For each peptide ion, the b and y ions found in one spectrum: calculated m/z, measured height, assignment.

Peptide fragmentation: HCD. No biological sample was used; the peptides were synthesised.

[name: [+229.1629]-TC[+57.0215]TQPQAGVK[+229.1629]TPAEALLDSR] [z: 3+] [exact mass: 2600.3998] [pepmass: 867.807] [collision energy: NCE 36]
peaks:
175.119(117) y1
262.151(999) y2
331.218(65) b1
377.178(26) y3
490.262(26) y4
491.249(65) b2
592.296(91) b3
603.346(26) y5
674.383(104) y6
715.414(78) y11++
720.355(389) b4
764.948(52) y12++
765.429(234) b10++
793.459(91) y13++
803.426(39) y7
815.953(195) b11++
828.978(39) y14++
874.463(26) y8
899.998(39) b13++
941.533(260) y16++
945.466(78) b6
964.519(143) b14++
971.516(260) y9
1000.038(130) b15++
1005.563(26) y17++
1016.503(65) b7
1056.087(39) y18++
1056.580(117) b16++
1072.563(117) y10
1073.525(91) b8
1113.122(39) b17++
1136.102(52) y19++
1170.635(415) b18++
1172.593(52) b9
1214.151(91) b19++
1429.821(52) y11
1585.911(39) y13
1656.948(13) y14
1882.060(13) y16

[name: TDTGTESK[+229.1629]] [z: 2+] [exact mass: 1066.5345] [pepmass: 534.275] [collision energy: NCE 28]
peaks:
217.082(390) b2
318.130(180) b3
347.203(50) y4++
375.151(90) b4
376.276(320) y1
426.237(500) y6++
463.308(999) y2
476.199(170) b5
483.751(40) y7++
592.350(729) y3
605.241(80) b6
693.398(300) y4
750.419(509) y5
851.467(160) y6

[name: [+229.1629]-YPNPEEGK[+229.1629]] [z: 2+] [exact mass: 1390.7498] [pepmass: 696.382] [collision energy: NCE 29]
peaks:
376.276(30) y1
393.234(899) b1
394.721(80) y5++
433.297(140) y2
490.286(20) b2
500.269(190) y7++
562.340(90) y3
604.329(140) b3
691.382(30) y4
788.435(270) y5
830.425(40) b5
902.478(40) y6
959.467(120) b6
999.531(999) y7

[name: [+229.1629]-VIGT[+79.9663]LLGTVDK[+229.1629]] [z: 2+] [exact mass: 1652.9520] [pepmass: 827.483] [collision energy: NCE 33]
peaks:
329.239(709) b1
376.276(999) y1
442.323(410) b2
491.303(200) y2
499.344(160) b3
590.371(150) y3
680.358(50) b4
691.419(140) y4
748.440(699) y5
861.524(420) y6
906.526(180) b6
974.608(430) y7
1278.691(40) b10

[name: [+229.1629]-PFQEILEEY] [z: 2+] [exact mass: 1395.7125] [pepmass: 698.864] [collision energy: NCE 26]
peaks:
182.081(200) y1
311.124(70) y2
440.166(40) y3
474.291(20) b2
553.250(30) y4
602.350(60) b3
731.393(470) b4
844.477(999) b5
957.561(679) b6
1086.603(669) b7
1215.646(180) b8

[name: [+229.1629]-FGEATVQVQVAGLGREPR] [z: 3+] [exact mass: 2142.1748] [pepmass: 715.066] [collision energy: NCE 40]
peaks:
175.119(290) y1
272.172(999) y2
307.672(10) y5++
377.239(90) b1
392.725(20) y7++
401.214(40) y3
428.243(20) y8++
434.260(50) b2
477.778(20) y9++
541.807(20) y10++
557.315(20) y4
563.303(230) b3
591.341(30) y11++
614.337(30) y5
634.340(280) b4
655.370(60) y12++
704.905(20) y13++
727.421(10) y6
735.387(639) b5
755.428(30) y14++
784.442(80) y7
790.947(70) y15++
834.456(340) b6
855.480(130) y8
871.991(100) b15++
883.979(70) y17++
936.512(110) b16++
954.548(80) y9
962.514(400) b7
985.039(70) b17++
1061.583(110) b8
1082.607(90) y10
1181.675(50) y11
1189.641(50) b9
1288.710(20) b10
1309.734(40) y12
1359.747(10) b11
1408.802(10) y13

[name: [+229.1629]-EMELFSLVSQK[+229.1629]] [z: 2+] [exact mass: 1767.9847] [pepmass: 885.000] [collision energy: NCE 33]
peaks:
359.213(929) b1
376.276(809) y1
490.253(400) b2
504.334(360) y2
591.366(999) y3
619.296(869) b3
690.435(420) y4
732.380(559) b4
803.519(180) y5
879.448(370) b5
890.551(400) y6
966.480(260) b6
1037.619(250) y7
1079.564(160) b7
1150.703(140) y8
1178.633(200) b8
1265.665(40) b9
1279.746(50) y9
1393.724(10) b10
1410.786(40) y10

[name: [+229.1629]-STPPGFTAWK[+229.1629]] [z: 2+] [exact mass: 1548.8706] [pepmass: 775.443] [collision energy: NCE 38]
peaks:
317.202(709) b1
376.276(569) y1
418.250(999) b2
515.303(20) b3
518.295(130) y7++
562.355(509) y2
566.821(809) y8++
617.345(20) y9++
633.392(300) y3
669.377(70) b5
734.440(280) y4
816.445(90) b6
881.508(80) y5
917.493(70) b7
938.530(150) y6
988.530(90) b8
1035.583(370) y7
1132.635(549) y8
1174.609(30) b9
1233.683(60) y9

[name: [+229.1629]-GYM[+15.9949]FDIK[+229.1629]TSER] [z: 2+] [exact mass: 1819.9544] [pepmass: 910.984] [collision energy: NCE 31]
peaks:
175.119(380) y1
287.192(130) b1
304.162(40) y2
391.194(80) y3
450.255(160) b2
481.795(160) y6++
492.241(80) y4
597.290(50) b3
612.843(30) y8++
744.359(30) b4
767.892(40) y10++
823.929(100) b10++
849.499(220) y5
859.386(390) b5
962.583(999) y6
1077.610(100) y7
1224.679(120) y8
1371.714(40) y9
1646.850(90) b10

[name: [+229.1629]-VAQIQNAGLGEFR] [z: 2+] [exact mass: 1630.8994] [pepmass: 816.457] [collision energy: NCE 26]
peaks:
175.119(320) y1
322.187(939) y2
329.239(999) b1
400.276(519) b2
451.230(30) y3
508.251(120) y4
528.334(609) b3
621.336(50) y5
641.418(410) b4
678.357(170) y6
749.394(140) y7
769.477(280) b5
863.437(220) y8
883.520(210) b6
954.557(230) b7
991.496(370) y9
1011.578(150) b8
1104.580(280) y10
1124.662(190) b9
1181.684(60) b10
1232.638(260) y11
1303.675(789) y12
1310.727(380) b11

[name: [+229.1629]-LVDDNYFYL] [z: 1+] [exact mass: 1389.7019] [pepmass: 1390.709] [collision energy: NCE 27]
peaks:
343.254(280) b1
442.323(360) b2
557.350(599) b3
672.377(979) b4
786.419(480) b5
949.483(859) b6
1048.462(10) y8
1096.551(999) b7
1259.615(699) b8

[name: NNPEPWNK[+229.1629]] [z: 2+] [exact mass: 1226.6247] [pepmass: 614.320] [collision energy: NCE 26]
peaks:
229.093(300) b2
326.146(40) b3
376.276(140) y1
387.229(629) y4++
455.188(80) b4
490.319(50) y2
500.277(999) y6++
676.398(70) y3
773.451(899) y4
999.546(150) y6

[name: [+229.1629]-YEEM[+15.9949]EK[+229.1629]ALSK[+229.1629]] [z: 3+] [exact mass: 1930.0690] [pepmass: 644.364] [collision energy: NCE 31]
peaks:
376.276(350) y1
393.234(450) b1
463.308(669) y2
502.847(999) y5++
522.276(430) b2
567.368(300) y6++
576.392(500) y3
640.886(519) y7++
642.831(360) b6++
647.429(500) y4
651.319(400) b3
678.349(360) b7++
705.407(350) y8++
734.892(460) b8++
769.929(420) y9++
778.408(170) b9++
798.354(80) b4
927.397(270) b5
1555.808(110) b9

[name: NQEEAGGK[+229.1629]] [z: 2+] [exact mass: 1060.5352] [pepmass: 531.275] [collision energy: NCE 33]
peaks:
243.109(709) b2
372.151(330) b3
376.276(140) y1
433.297(290) y2
490.319(999) y3
501.194(130) b4
561.356(939) y4
690.398(609) y5
819.441(609) y6